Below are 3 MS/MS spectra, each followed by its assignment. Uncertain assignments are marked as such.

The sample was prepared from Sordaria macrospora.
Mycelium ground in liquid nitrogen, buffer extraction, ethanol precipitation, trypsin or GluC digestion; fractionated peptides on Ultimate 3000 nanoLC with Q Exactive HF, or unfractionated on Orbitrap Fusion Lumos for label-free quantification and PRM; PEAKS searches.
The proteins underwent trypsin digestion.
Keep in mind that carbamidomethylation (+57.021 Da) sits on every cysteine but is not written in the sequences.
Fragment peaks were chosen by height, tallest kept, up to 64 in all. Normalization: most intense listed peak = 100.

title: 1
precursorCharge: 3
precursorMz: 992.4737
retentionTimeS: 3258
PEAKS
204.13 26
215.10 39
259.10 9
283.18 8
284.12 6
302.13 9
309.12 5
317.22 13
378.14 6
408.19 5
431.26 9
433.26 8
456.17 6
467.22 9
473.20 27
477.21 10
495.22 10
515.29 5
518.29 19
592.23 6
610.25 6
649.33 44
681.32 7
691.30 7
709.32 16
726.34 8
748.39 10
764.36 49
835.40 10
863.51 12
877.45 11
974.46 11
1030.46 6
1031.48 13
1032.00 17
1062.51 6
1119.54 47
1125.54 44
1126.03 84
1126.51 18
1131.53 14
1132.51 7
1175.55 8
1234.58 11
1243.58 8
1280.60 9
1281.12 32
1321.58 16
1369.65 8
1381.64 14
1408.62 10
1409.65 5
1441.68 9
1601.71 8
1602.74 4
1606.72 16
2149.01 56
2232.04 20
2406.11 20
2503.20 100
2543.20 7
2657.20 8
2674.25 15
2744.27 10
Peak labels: 215.10 = b2, 259.10 = internal-SNG, 284.12 = b3-H2O, 302.13 = b3, 317.22 = y3, 431.26 = y4, 456.17 = b5-NH3, 473.20 = b5, 518.29 = y5, 610.25 = b7-NH3, 649.33 = y6, 709.32 = b8-NH3, 726.34 = b8, 764.36 = y7, 877.45 = y8, 974.46 = y9-NH3, 1031.48 = y20 2+, 1062.51 = y10, 1119.54 = y11, 1125.54 = y22 2+, 1234.58 = y12, 1243.58 = y25-NH3 2+, 1280.60 = y26 2+, 1321.58 = b27-NH3 2+, 1369.65 = b14, 1408.62 = y14, 1606.72 = y16, 2149.01 = y21, 2232.04 = y22-H2O, 2406.11 = y24, 2503.20 = y25, 2543.20 = y26-NH3, 2657.20 = y27-NH3, 2674.25 = y27, 2744.27 = y28-NH3
Peptide: DVSNGPGVTSGLREPTSSDGANIDMSNIGK - secure, 99%
Mods: none
Calculated monoisotopic mass: 2974.3938 Da
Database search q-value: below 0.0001
Protein: Uncharacterized protein (SMACR_07838, A0A8S8ZTI9)

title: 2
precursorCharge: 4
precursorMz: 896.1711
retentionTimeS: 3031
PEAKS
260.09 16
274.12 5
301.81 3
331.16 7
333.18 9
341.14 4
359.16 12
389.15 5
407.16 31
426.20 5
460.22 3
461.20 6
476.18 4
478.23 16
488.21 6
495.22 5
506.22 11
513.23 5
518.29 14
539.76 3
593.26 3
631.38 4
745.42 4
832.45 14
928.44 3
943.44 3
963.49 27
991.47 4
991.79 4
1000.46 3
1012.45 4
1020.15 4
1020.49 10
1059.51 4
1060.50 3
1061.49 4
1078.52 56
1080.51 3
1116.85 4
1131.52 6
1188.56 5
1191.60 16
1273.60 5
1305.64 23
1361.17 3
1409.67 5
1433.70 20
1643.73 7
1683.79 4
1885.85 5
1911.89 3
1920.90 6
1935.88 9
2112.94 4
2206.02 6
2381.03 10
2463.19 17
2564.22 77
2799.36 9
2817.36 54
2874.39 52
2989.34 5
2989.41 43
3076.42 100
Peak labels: 260.09 = internal-SGD, 274.12 = b3-H2O, 333.18 = y3, 359.16 = internal-SGDV, 389.15 = b4-H2O, 407.16 = b4, 478.23 = a5, 488.21 = b5-H2O, 506.22 = b5, 518.29 = y5, 539.76 = y10 2+, 593.26 = b6, 631.38 = y6, 745.42 = y7, 832.45 = y8, 963.49 = y9, 1060.50 = y10-H2O, 1061.49 = y10-NH3, 1078.52 = y10, 1191.60 = y11, 1305.64 = y12, 1433.70 = y14, 1920.90 = y19, 2463.19 = y24, 2564.22 = y25, 2799.36 = y28-H2O, 2817.36 = y28, 2874.39 = y29, 2989.41 = y30, 3076.42 = y31
Peptide: FSGDVSN(deam)GPGVTSGLREPTSSDGANIDMSNIGKGEK - favoured, 80% / none of these - outside chance, 20%

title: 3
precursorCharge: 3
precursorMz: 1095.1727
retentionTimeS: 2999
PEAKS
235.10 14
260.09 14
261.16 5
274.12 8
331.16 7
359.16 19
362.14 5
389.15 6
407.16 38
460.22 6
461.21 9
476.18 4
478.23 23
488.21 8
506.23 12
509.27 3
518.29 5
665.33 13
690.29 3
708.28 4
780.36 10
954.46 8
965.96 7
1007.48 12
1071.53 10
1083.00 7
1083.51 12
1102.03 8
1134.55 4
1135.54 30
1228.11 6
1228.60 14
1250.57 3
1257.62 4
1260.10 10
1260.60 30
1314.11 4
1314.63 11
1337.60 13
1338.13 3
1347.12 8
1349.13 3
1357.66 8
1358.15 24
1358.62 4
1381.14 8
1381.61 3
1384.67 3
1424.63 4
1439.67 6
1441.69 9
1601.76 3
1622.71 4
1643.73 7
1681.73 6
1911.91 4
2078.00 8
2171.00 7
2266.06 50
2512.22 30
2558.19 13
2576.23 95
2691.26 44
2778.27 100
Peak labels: 260.09 = internal-SGD, 274.12 = b3-H2O, 359.16 = internal-SGDV, 389.15 = b4-H2O, 407.16 = b4, 478.23 = a5, 488.21 = b5-H2O, 506.23 = b5, 518.29 = y5, 665.33 = y6, 708.28 = b7, 780.36 = y7, 1007.48 = y9, 1083.00 = y21 2+, 1135.54 = y11, 1228.11 = y25-CH4SO 2+, 1250.57 = y12, 1260.10 = y25 2+, 1337.60 = y13, 1358.62 = b15-H2O, 1381.14 = y28-NH3 2+, 1424.63 = y14, 2078.00 = y20, 2266.06 = y22, 2512.22 = y26-CH4SO, 2558.19 = y26-H2O, 2576.23 = y26, 2691.26 = y27, 2778.27 = y28
Peptide: FSGDVSN(deam)GPGVTSGLREPTSSDGANIDM(ox)SNIGK - secure, 98%
Mods: deamidation on N7 and oxidation on M28
Calculated monoisotopic mass: 3282.4946 Da
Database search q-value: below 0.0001
Protein: Uncharacterized protein (SMACR_07838, A0A8S8ZTI9)